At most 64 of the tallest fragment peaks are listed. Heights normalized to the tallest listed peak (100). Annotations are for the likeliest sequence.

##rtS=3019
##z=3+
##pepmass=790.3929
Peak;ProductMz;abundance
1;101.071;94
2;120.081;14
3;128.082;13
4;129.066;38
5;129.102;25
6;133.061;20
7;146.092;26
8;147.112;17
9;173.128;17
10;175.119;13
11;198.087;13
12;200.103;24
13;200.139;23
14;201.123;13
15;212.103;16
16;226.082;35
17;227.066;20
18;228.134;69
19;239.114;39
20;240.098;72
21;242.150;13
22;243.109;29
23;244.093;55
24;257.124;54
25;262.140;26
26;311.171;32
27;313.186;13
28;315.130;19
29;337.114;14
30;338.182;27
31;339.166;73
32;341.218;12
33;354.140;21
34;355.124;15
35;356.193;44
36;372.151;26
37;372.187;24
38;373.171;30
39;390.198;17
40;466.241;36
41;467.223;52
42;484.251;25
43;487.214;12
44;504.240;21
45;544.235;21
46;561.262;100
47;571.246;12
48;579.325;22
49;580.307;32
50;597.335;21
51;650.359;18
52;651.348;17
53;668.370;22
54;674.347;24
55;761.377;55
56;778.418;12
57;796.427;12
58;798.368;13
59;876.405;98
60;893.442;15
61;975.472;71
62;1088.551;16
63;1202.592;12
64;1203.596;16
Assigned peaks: 147.112 y1 +K, 262.140 y2 +D, 390.198 y3 +Q, 504.240 y4 +N, 561.262 y5 +G, 674.347 y6 +I, 761.377 y7 +S, 876.405 y8 +D, 975.472 y9 +V, 1088.551 y10 +L, 1202.592 y11 +N, 257.124 b2 +QQ, 356.193 b3 +V, 484.251 b4 +Q, 597.335 b5 +L, 668.370 b6 +A, 796.427 b7 +Q, 129.102 y1-H2O, 372.187 y3-H2O, 373.171 y3-NH3, 487.214 y4-NH3, 544.235 y5-NH3, 239.114 b2-H2O, 240.098 b2-NH3, 338.182 b3-H2O, 339.166 b3-NH3, 466.241 b4-H2O, 467.223 b4-NH3, 579.325 b5-H2O, 580.307 b5-NH3, 650.359 b6-H2O, 651.348 b6-NH3, 778.418 b7-H2O, 893.442 b8-H2O, 101.071 a1, 173.128 int SI-CO, 200.103 int AQ, 200.139 int QV-CO, 201.123 int SI, 228.134 int QV, 242.150 int QL, 243.109 int QN, 244.093 int QD, 313.186 int QLA, 315.130 int AQD, 341.218 int VQL, 372.151 int QDQ, 1203.596 y11 isotope
Putative peptide: QQVQLAQDQQNLVDSIGNQDK
Reliability: almost certain
PTMs: none; Theoretical neutral mass: 2368.1619 Da; Bonds covered: 17 of 20; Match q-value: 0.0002; Precursor neutral mass: 2368.157 Da; Stretches of unproven order: D8-Q10

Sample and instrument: Organism: Synechococcus elongatus PCC 7942 = FACHB-805. Sample conditions: strain: PCC 7942; material: isolated thylakoid membranes; genotype: wild type; medium: BG11; treatment: growth light (40 µmol photons m-2 s-1); time: 14 days. Enzyme: trypsin. Instrument: Q Exactive.